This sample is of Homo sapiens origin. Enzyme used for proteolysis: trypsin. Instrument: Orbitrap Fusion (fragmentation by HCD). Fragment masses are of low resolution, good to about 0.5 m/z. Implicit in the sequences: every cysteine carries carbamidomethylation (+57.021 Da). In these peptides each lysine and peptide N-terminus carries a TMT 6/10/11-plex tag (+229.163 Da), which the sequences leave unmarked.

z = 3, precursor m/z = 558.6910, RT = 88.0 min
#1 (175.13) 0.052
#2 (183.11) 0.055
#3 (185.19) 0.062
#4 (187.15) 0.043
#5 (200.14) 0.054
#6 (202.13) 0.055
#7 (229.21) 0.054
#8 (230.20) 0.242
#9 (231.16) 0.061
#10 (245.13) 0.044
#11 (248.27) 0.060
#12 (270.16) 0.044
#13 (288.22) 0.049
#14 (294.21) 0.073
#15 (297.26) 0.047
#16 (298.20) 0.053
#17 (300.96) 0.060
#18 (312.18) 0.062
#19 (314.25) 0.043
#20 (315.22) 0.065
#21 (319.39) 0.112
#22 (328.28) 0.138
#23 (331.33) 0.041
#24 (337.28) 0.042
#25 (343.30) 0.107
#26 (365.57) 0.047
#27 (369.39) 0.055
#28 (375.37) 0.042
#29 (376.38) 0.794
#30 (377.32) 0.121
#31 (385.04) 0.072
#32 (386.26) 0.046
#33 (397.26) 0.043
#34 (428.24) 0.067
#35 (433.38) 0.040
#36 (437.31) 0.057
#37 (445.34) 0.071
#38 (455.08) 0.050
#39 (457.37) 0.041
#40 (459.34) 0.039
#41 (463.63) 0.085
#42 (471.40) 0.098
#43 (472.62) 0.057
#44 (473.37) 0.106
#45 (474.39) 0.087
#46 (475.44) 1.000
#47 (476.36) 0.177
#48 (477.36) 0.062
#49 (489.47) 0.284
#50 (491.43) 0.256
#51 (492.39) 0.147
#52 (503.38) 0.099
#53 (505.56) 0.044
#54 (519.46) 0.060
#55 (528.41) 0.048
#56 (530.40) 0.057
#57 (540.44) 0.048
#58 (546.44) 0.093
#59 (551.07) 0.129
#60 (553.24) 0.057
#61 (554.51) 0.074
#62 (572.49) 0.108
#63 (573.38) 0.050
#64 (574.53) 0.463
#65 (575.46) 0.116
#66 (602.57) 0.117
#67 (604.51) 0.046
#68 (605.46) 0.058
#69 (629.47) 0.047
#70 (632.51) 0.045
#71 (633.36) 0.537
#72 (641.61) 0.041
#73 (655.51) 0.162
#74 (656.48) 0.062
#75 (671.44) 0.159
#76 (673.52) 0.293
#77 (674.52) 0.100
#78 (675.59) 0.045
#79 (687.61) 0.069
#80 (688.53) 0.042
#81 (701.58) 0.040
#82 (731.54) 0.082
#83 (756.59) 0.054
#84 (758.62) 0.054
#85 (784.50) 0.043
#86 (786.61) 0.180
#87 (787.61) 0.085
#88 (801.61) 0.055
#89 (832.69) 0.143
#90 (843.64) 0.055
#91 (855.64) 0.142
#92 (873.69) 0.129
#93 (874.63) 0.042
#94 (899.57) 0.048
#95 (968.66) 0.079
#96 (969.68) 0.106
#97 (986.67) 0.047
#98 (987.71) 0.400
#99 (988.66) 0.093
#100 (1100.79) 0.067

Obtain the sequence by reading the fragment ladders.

A precursor at m/z 558.6910 with charge 3+ means a neutral mass of 1673.051 Da.

y ladder, starting at 19.018 for water plus a proton, read from the C-terminus:
y1 376.38: +357.36 = K(+229.16)
y2 475.44: +99.06 = V
y3 574.53: +99.09 = V
y4 687.61: +113.08 = L/I
y5 801.61: +114.00 = N
From the last y ion to the intact peptide (MH+): 872.45 = an open gap

In the b series, reading runs from the N-terminus and begins at a proton (1.007):
b1 343.30: +342.29 = L/I with the terminal +229.16
b2 471.40: +128.10 = Q
b3 572.49: +101.09 = T
b4 673.52: +101.03 = T
b5 786.61: +113.09 = L/I
b6 873.69: +87.08 = S
b7 987.71: +114.02 = N
b8 1100.79: +113.08 = L/I
From the last b ion to the whole peptide (MH+, less water): 555.26 = an open gap

Result: IQTTLSNLVVK, 1673.049 Da (calculated). The steps do not tell L from I, so the letters chosen there are not shown by the ladders.

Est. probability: 99%
Annotated peaks:
b1: 343.30
y1: 376.38
y1 M+1: 377.32
b2: 471.40
y2: 475.44
y2 M+1: 476.36
b8(2+): 551.07
b3: 572.49
b3 M+1: 573.38
y3: 574.53
y3 M+1: 575.46
y9(2+): 602.57
b4-18: 655.51
b4: 673.52
b4 M+1: 674.52
y4: 687.61
b5: 786.61
b5 M+1: 787.61
y5: 801.61
b6-18: 855.64
b6: 873.69
b6 M+1: 874.63
b7-18: 969.68
b7: 987.71
b7 M+1: 988.66
b8: 1100.79